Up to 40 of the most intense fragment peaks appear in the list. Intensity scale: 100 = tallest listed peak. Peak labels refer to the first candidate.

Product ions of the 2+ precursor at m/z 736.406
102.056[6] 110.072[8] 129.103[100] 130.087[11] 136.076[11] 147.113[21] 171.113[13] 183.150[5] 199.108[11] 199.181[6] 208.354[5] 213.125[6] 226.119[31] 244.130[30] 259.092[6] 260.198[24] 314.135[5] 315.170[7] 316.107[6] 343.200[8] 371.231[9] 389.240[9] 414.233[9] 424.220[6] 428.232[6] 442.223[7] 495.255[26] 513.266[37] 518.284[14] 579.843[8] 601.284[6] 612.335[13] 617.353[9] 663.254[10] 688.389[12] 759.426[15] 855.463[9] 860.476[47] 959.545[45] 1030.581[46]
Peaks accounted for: 147.113 (y1), 260.198 (y2), 389.240 (y3), 518.284 (y4), 617.353 (y5), 688.389 (y6), 759.426 (y7), 860.476 (y8), 959.545 (y9), 1030.581 (y10), 579.843 (y11^2), 199.108 (b2), 314.135 (b3), 513.266 (b5), 612.335 (b6), 855.463 (b9), 428.232 (b9^2), 129.103 (y1-18), 130.087 (y1-17), 371.231 (y3-18), 424.220 (b4-18), 495.255 (b5-18), 171.113 (a2), 244.130 (internal DK), 259.092 (internal EE), 343.200 (internal AVTA), 414.233 (internal DKAV), 102.056 (E immonium)
Peptide call: (+27.99)-GIDKAVTAAVEELK
Conf.: 85%
Competing matches: nothing close
Modifications: formylation on the N-terminus | Monoisotopic mass: 1470.7930 Da | Intensity explained: 84% | Cleavages seen: 12 of 13 | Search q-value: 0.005 | Precursor neutral mass: 1470.797 Da

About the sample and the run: Peptides were produced with trypsin as the protease. Data were collected with HCD fragmentation on Q Exactive.